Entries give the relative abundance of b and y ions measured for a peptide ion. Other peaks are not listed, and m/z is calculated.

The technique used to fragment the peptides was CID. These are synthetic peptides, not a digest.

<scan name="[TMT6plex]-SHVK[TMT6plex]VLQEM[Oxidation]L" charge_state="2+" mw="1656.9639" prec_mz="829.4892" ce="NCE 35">
<mz_values>279.137 317.202 408.180 454.261 505.332 536.238 553.330 561.874 625.903 649.323 671.392 690.424 748.391 763.942 910.587 1009.656 1105.649 1122.740 1204.717 1250.798 1341.776 1379.841</mz_values>
<intensity_values>1.0 6.0 3.0 14.0 30.0 3.0 18.0 45.0 87.0 5.0 5.0 100.0 4.0 45.0 16.0 21.0 15.0 26.0 6.0 10.0 4.0 3.0</intensity_values>
<ion>"y2" "b1" "y3" "b2" "b5(2+)" "y4" "b3" "b6(2+)" "b7(2+)" "y5" "y9(2+)" "b8(2+)" "y6" "b9(2+)" "b4" "b5" "y7" "b6" "y8" "b7" "y9" "b8"</ion>
</scan>

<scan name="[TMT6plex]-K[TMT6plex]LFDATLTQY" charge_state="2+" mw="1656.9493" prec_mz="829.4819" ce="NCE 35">
<mz_values>310.140 411.187 517.326 524.271 567.850 587.428 624.392 674.916 696.356 700.512 738.945 811.383 847.581 962.608 1033.645 1134.692 1247.776 1348.824</mz_values>
<intensity_values>2.0 4.0 7.0 1.0 21.0 6.0 49.0 41.0 3.0 4.0 100.0 16.0 4.0 22.0 7.0 10.0 18.0 11.0</intensity_values>
<ion>"y2" "y3" "b5(2+)" "y4" "b6(2+)" "b1" "b7(2+)" "b8(2+)" "y6" "b2" "b9(2+)" "y7" "b3" "b4" "b5" "b6" "b7" "b8"</ion>
</scan>

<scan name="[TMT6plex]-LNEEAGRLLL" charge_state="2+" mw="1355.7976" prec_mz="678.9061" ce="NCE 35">
<mz_values>245.186 343.254 358.270 457.297 500.275 507.783 514.371 556.817 571.393 586.340 613.359 642.430 715.382 771.472 786.419 843.441 900.515 999.542 1014.558 1112.626</mz_values>
<intensity_values>3.0 19.0 2.0 15.0 100.0 1.0 4.0 39.0 10.0 42.0 88.0 71.0 81.0 36.0 28.0 13.0 14.0 3.0 53.0 2.0</intensity_values>
<ion>"y2" "b1" "y3" "b2" "b7(2+)" "y9(2+)" "y4" "b8(2+)" "y5" "b3" "b9(2+)" "y6" "b4" "y7" "b5" "b6" "y8" "b7" "y9" "b8"</ion>
</scan>

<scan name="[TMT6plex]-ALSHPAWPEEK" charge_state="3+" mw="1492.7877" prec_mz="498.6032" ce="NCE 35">
<mz_values>147.113 276.155 301.207 319.695 344.669 368.221 380.187 403.740 405.198 414.291 428.714 501.323 502.251 540.759 545.306 597.301 609.827 638.382 674.348 688.330 759.367 806.472 856.420 992.552 993.479</mz_values>
<intensity_values>2.0 31.0 6.0 31.0 2.0 8.0 3.0 42.0 3.0 19.0 100.0 10.0 13.0 5.0 10.0 4.0 58.0 99.0 19.0 36.0 14.0 7.0 30.0 8.0 4.0</intensity_values>
<ion>"y1" "y2" "b1" "b4(2+)" "y5(2+)" "b5(2+)" "y6(2+)" "b6(2+)" "y3" "b2" "y7(2+)" "b3" "y4" "y9(2+)" "b8(2+)" "y10(2+)" "b9(2+)" "b4" "b10(2+)" "y5" "y6" "b6" "y7" "b7" "y8"</ion>
</scan>

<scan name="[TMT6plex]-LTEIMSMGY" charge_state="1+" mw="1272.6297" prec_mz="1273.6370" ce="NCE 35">
<mz_values>444.302 573.345 686.429 817.469 904.501 931.390 1035.542 1092.563</mz_values>
<intensity_values>7.0 59.0 66.0 82.0 96.0 4.0 62.0 100.0</intensity_values>
<ion>"b2" "b3" "b4" "b5" "b6" "y8" "b7" "b8"</ion>
</scan>

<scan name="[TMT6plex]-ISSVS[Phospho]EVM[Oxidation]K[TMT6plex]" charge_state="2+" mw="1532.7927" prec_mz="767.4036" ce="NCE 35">
<mz_values>343.254 376.276 430.286 459.714 509.248 517.318 523.311 596.280 616.387 622.380 751.422 783.385 912.428 918.421 1011.496 1017.489 1104.521 1158.531 1191.553</mz_values>
<intensity_values>52.0 97.0 14.0 21.0 5.0 32.0 38.0 12.0 45.0 49.0 100.0 7.0 14.0 32.0 18.0 4.0 13.0 37.0 22.0</intensity_values>
<ion>"b1" "y1" "b2" "y5(2+)" "y6(2+)" "b3" "y2" "y8(2+)" "b4" "y3" "y4" "b5" "b6" "y5" "b7" "y6" "y7" "b8" "y8"</ion>
</scan>

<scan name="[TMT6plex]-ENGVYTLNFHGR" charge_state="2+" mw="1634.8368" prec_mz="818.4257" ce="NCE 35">
<mz_values>232.140 359.213 369.199 473.256 516.268 530.277 629.346 630.311 639.323 702.859 731.370 743.395 792.409 844.442 893.457 1006.541 1007.506 1106.574 1120.584 1163.596 1267.652 1277.639 1404.711 1461.732</mz_values>
<intensity_values>1.0 33.0 10.0 30.0 15.0 40.0 71.0 40.0 3.0 18.0 31.0 27.0 52.0 40.0 27.0 27.0 100.0 18.0 50.0 40.0 49.0 62.0 8.0 23.0</intensity_values>
<ion>"y2" "b1" "y3" "b2" "y4" "b3" "b4" "y5" "y11(2+)" "b10(2+)" "b11(2+)" "y6" "b5" "y7" "b6" "b7" "y8" "y9" "b8" "y10" "b9" "y11" "b10" "b11"</ion>
</scan>

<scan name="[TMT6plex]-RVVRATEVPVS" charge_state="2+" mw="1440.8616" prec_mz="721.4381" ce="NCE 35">
<mz_values>302.171 386.271 401.239 406.277 456.801 485.340 521.322 530.282 570.856 584.408 619.383 668.917 740.509 858.468 957.536 1041.637 1056.605 1140.705</mz_values>
<intensity_values>9.0 7.0 2.0 2.0 8.0 3.0 100.0 1.0 47.0 4.0 29.0 72.0 3.0 2.0 3.0 2.0 12.0 4.0</intensity_values>
<ion>"y3" "b1" "y4" "b5(2+)" "b6(2+)" "b2" "b7(2+)" "y5" "b8(2+)" "b3" "b9(2+)" "b10(2+)" "b4" "y8" "y9" "b7" "y10" "b8"</ion>
</scan>

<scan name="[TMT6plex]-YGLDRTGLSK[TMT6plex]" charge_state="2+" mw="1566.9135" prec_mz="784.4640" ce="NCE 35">
<mz_values>376.276 393.234 445.785 450.255 463.308 496.772 503.298 553.314 563.339 576.392 588.351 596.830 633.413 678.366 734.461 834.467 890.562 935.515 992.536 1005.589 1105.620 1118.673 1175.695 1192.652</mz_values>
<intensity_values>10.0 9.0 53.0 5.0 9.0 1.0 4.0 1.0 8.0 4.0 7.0 5.0 14.0 100.0 32.0 9.0 85.0 2.0 2.0 6.0 6.0 1.0 16.0 9.0</intensity_values>
<ion>"y1" "b1" "y6(2+)" "b2" "y2" "b7(2+)" "y7(2+)" "b8(2+)" "b3" "y3" "y9(2+)" "b9(2+)" "y4" "b4" "y5" "b5" "y6" "b6" "b7" "y7" "b8" "y8" "y9" "b9"</ion>
</scan>